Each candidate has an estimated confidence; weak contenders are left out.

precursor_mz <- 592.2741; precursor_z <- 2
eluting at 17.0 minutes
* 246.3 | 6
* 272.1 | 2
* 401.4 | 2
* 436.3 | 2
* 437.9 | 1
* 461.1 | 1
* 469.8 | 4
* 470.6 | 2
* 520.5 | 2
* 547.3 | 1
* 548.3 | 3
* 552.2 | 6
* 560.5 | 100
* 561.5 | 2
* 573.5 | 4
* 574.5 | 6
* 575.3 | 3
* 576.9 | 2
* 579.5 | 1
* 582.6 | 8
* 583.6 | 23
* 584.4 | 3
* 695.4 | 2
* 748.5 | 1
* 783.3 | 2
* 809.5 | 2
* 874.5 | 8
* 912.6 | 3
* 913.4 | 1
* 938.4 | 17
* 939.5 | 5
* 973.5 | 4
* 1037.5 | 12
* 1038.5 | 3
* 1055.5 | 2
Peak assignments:
246.3 y2
912.6 y7
401.4 b3
548.3 b4
695.4 b5
938.4 b7
469.8 b7++
1037.5 b8
583.6 p-H2O++
913.4 y7 isotope
939.5 b7 isotope
1038.5 b8 isotope
Peptide candidates:
- RDEFM[Oxidation]NEVK (0.99)
Calculated mass: 1182.5339 Da
Matched intensity: 33%
Bonds covered: 6 of 8
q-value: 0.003
Protein match: Mitochondrial import inner membrane translocase subunit (CGI_10011086, K1RCL2)
Residues: 16-24
Organism: Magallana gigas
Observed mass: 1182.534 Da
Order not shown by the fragments: R1-D2, N6-E7

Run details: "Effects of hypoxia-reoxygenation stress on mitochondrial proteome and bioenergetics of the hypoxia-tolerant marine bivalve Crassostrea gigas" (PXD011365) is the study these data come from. The material is from Magallana gigas. Recorded for this sample: material: gill mitochondria. The peptides come from proteins digested with trypsin. Spectra were acquired by CID fragmentation. Fragments were measured at unit resolution, so match them within 0.5 m/z.